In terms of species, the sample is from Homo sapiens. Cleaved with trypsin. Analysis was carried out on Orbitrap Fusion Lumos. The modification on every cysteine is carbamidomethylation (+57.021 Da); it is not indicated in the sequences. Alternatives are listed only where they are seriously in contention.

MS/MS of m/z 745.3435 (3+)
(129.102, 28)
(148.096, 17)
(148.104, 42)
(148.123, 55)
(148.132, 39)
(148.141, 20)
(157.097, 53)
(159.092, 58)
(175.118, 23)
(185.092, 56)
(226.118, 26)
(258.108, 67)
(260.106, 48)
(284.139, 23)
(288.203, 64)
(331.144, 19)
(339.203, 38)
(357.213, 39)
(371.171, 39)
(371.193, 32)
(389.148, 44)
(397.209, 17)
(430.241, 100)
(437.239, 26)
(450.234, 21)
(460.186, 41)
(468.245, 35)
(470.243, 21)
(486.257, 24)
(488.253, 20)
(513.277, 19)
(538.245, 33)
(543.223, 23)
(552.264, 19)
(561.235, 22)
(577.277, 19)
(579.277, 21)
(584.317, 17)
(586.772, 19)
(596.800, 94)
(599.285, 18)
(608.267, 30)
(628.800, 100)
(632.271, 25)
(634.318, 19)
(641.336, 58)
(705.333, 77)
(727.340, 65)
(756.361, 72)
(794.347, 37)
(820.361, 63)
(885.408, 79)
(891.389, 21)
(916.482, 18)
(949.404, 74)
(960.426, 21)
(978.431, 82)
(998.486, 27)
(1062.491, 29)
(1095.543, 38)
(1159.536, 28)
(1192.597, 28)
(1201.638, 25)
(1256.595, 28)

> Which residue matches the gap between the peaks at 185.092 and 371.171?
The separation is 186.079, consistent with tryptophan (W) at residue mass 186.079.

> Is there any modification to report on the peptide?
Yes, this peptide has oxidation on M16.

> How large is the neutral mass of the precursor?
2233.009 Da, obtained as 3 × (m/z − 1.00728).

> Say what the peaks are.
y(1) +R 175.12 | y(4) +PSA 430.24 | y(5) +M[Oxidation] 577.28 | y(7) +GA 705.33 | y(8) +D 820.36 | y(9) +E 949.40 | y(10) +L 1062.49 | y(11) +P 1159.54 | y(12) +P 1256.60 | y(12)^2 628.80 | b(2) +SP 185.09 | b(3) +W 371.17 | b(8) 978.43 | b(9)^2 +P 538.25 | b(10)^2 +P 586.77 | y(5)-CH4SO 513.28 | y(6)-CH4SO 584.32 | y(7)-CH4SO 641.34 | y(8)-CH4SO 756.36 | y(9)-CH4SO 885.41 | y(10)-CH4SO 998.49 | y(11)-CH4SO 1095.54 | y(12)-CH4SO 1192.60 | y(12)-CH4SO^2 596.80 | b(8)-H2O 960.43 | a(2) 157.10 | internal-PPLE 437.24 | internal-PPLED 552.26 | imm W 159.09

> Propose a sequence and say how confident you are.
SPWSNKYDPPLEDGAM[Oxidation]PSAR
Reliability: 99%

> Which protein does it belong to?
F-actin-capping protein subunit beta (CAPZB, P47756), residues 73 to 92.

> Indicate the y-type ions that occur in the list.
y1, y4, y5, y7, y8, y9, y10, y11 and y12.

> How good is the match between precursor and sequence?
By calculation the m/z is 745.3443, which means an error of -1.0 ppm.